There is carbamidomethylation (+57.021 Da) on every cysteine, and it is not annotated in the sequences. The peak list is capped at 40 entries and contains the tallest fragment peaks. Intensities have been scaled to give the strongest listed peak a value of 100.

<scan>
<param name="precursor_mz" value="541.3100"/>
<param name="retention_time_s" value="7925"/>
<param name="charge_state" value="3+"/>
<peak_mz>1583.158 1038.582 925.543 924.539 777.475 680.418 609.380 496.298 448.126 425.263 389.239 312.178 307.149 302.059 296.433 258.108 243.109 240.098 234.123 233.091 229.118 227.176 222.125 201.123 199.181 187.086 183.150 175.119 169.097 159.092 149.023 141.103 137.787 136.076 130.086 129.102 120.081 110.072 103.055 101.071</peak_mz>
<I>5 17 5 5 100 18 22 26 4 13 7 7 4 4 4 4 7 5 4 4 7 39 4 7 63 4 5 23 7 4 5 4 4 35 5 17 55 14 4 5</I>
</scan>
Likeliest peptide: LLVEQNFPAIAIHR with an M+1 precursor
Posterior probability: 75%
Close rivals: LLVEQ(deam)NFPAIAIHR (prob. 10%)
Deamidation and a 13C precursor both add about 1 Da.
Observed mass: 1620.908 Da (M+1 peak)
Peak identities (best match):
- 101.071: Q immonium
- 110.072: H immonium
- 120.081: F immonium
- 141.103: internal PA-CO
- 169.097: internal PA
- 175.119: y1
- 199.181: a2
- 201.123: internal VE-CO
- 227.176: b2
- 229.118: internal VE
- 240.098: internal EQ-H2O
- 243.109: internal QN
- 258.108: internal EQ
- 312.178: y2
- 389.239: y7++
- 425.263: y3
- 496.298: y4
- 609.380: y5
- 680.418: y6
- 777.475: y7
- 924.539: y8
- 925.543: y8 iso1
- 1038.582: y9

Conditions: Sample organism: Homo sapiens. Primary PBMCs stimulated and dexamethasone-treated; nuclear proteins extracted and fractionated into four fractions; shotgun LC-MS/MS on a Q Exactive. Recorded for this sample: material: peripheral blood mononuclear cells; treatment: inflammatory stimulation plus dexamethasone; extract: nuclear proteins; method: Q Exactive LC-MS/MS. Fragmentation used: HCD.